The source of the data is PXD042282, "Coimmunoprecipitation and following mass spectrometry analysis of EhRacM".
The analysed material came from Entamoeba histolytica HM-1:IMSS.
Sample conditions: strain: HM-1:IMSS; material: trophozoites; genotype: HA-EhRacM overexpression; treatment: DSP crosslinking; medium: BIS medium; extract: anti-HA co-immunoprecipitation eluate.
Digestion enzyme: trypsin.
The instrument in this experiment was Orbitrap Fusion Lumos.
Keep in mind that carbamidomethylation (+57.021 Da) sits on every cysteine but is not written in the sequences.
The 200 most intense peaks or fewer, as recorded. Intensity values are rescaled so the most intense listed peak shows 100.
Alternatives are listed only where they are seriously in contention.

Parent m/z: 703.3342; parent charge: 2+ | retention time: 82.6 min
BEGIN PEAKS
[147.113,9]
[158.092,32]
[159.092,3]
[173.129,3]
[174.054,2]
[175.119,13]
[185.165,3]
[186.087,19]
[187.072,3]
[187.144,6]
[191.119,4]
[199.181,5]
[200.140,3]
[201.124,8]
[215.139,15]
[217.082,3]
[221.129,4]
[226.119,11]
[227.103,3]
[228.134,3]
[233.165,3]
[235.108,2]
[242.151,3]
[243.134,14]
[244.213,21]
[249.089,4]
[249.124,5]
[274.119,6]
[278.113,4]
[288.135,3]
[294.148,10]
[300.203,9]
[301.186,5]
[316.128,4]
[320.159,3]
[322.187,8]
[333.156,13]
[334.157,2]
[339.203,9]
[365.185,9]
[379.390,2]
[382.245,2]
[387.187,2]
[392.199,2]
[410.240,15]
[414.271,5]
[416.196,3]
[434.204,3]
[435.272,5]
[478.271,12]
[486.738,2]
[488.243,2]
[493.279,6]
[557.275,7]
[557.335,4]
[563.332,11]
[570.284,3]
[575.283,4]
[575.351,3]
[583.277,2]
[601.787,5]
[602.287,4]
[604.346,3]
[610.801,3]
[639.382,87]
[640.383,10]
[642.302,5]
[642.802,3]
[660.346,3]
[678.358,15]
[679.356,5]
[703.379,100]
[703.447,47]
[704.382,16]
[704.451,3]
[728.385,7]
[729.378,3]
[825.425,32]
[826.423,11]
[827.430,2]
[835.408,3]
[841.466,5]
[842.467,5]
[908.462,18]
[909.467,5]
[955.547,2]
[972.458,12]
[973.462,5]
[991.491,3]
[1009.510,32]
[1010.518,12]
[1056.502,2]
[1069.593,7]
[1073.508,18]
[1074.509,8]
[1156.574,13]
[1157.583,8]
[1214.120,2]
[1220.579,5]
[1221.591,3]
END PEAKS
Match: NAFTM(ox)FDQLFR (prob. 99%)
Modified residues: oxidation on M5 | Chemical formula: C64H92N16O18S | Cleavages seen: 9 of 10 | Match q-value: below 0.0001 | Source protein: PH domain containing protein (EHI_045310, C4LTE4) | Location: 202-212 | Protein's organism: Entamoeba histolytica | Neutral mass: 1404.654 Da | Order taken from the database: N1-A2
Marked peaks:
- 158.092: a2
- 175.119: y1
- 186.087: b2
- 316.128: b3-NH3
- 320.159: internal-AFT
- 322.187: y2
- 333.156: b3
- 334.157: b3 13C
- 416.196: b4-H2O
- 434.204: b4
- 435.272: y3
- 486.738: y7++
- 563.332: y4
- 601.787: y9-H2O++
- 602.287: y9-H2O++ 13C
- 660.346: y5-H2O
- 678.358: y5
- 679.356: y5 13C
- 825.425: y6
- 826.423: y6 13C
- 827.430: y6 13C2
- 908.462: y7-CH4SO
- 909.467: y7-CH4SO 13C
- 972.458: y7
- 973.462: y7 13C
- 1009.510: y8-CH4SO
- 1010.518: y8-CH4SO 13C
- 1073.508: y8
- 1074.509: y8 13C
- 1156.574: y9-CH4SO
- 1157.583: y9-CH4SO 13C
- 1220.579: y9
- 1221.591: y9 13C